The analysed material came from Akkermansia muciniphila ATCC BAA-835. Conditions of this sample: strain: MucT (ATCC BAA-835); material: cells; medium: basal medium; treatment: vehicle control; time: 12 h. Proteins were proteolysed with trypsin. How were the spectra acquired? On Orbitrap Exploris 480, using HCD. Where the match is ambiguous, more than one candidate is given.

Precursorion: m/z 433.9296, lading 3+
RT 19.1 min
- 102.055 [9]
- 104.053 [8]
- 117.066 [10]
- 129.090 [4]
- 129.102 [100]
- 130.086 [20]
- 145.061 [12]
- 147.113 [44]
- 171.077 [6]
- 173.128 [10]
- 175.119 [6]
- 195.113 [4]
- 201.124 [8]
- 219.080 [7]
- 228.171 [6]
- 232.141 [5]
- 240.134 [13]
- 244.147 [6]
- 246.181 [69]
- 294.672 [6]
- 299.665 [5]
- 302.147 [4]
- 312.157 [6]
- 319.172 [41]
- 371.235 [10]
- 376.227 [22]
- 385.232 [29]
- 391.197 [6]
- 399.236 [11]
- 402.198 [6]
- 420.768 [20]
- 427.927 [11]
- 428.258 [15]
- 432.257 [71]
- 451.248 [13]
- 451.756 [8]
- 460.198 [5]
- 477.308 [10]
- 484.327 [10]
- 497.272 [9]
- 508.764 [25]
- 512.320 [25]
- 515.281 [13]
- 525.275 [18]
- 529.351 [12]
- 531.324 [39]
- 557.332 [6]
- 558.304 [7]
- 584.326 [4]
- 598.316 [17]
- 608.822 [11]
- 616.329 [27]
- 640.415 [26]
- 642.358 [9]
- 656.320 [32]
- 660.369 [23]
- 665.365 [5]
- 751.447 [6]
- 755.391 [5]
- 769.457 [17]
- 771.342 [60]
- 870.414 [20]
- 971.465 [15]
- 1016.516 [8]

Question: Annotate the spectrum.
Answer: 175.119 is y1 +R | 232.141 is y2 +G | 319.172 is y3 +S | 432.257 is y4 +L | 531.324 is y5 +V | 660.369 is y6 +E | 399.236 is b3 +LRE | 512.320 is b4 +L | 640.415 is b5 +K | 769.457 is b6 +E | 385.232 is b6^2 | 302.147 is y3-NH3 | 642.358 is y6-H2O | 751.447 is b6-H2O | 376.227 is b6-H2O^2 | 484.327 is a4 | 427.927 is precursor-H2O^3 | 428.258 is precursor-NH3^3 | 102.055 is immonium E

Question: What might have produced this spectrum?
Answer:
1. LRELKEVLSGR 99%
Probably co-isolated: SGEKITVDMGRPVDVK, 4+, precursor 433.48. Ions: 145.061 is b2 | 147.113 is y1 | 246.181 is y2 | 402.198 is b4 | 515.281 is b5 | 557.332 is y5 | 616.329 is b6 | 1016.516 is y9